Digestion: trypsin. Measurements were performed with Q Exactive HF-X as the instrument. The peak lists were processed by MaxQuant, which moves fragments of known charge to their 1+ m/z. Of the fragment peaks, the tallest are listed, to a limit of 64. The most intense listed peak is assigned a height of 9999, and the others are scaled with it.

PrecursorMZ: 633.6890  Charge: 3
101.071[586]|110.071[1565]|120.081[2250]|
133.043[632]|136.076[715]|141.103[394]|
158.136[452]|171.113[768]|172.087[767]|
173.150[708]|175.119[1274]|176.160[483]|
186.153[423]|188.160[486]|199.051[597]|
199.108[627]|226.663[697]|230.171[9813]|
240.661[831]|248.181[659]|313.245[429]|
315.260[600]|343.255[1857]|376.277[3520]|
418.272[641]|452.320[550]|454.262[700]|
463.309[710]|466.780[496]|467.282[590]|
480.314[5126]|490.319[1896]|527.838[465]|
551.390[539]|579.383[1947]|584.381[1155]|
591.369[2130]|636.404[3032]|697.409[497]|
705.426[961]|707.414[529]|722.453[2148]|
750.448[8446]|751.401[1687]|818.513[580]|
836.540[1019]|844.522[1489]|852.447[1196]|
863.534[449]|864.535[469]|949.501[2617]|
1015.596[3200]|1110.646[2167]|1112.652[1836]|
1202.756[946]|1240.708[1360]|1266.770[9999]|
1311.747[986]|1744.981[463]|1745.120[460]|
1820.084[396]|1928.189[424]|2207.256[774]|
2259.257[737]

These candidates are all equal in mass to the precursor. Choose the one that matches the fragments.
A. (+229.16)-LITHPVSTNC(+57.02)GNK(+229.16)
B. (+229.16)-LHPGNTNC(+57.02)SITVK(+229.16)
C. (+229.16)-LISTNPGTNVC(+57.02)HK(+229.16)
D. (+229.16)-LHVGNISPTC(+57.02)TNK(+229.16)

The answer is (+229.16)-LHVGNISPTC(+57.02)TNK(+229.16), option D. Matching the b and y ions to the spectrum gives 3 for A, 4 for B, 2 for C and 13 for D.

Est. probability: 0.99
Peak annotations:
376.277 y1
490.319 y2
591.369 y3
751.401 y4
852.447 y5
949.501 y6
343.255 b1
480.314 b2
240.661 b2²⁺
579.383 b3
636.404 b4
750.448 b5
863.534 b6
466.780 b7-H2O²⁺
315.260 a1
452.320 a2
551.390 a3
722.453 a5
110.071 imm(H)
133.043 imm(C(cam))
230.171 tag ion
864.535 b6+i